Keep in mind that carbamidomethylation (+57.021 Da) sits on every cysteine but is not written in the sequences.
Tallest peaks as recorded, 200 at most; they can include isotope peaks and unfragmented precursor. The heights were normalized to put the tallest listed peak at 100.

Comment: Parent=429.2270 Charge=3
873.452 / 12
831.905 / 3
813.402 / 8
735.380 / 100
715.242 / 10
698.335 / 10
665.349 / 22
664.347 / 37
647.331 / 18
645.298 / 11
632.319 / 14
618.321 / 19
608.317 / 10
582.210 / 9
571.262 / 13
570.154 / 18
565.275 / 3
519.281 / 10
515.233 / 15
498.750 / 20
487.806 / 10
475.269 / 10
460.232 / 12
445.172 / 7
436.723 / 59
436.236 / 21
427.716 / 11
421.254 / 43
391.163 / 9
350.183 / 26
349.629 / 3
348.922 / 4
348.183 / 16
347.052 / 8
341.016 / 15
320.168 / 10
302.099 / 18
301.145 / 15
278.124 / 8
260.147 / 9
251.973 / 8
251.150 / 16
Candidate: SVNLHAGADFVR
Assignment confidence: 0.90
Next best: none
Monoisotopic mass: 1284.6575 Da
Mass error: +1.3 ppm
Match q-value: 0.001
Organism: Caulobacter vibrioides
Residues whose order the peaks leave open: S1-L4, G7-D9, F10-R12
Fragment assignments: int(GADF) 391.163 | y3 421.254 | y8++ 436.723 | y6 664.347 | y6 13C 665.349 | y7 735.380

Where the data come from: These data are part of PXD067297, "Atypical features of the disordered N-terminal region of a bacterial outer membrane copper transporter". The sample originates from Caulobacter vibrioides NA1000. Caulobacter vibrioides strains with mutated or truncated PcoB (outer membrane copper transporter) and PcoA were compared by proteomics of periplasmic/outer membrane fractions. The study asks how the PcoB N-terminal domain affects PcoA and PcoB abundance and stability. Recorded for this sample: strain: NA1000; medium: PYE. Proteolysis: trypsin. Measurements were performed with timsTOF Pro as the instrument.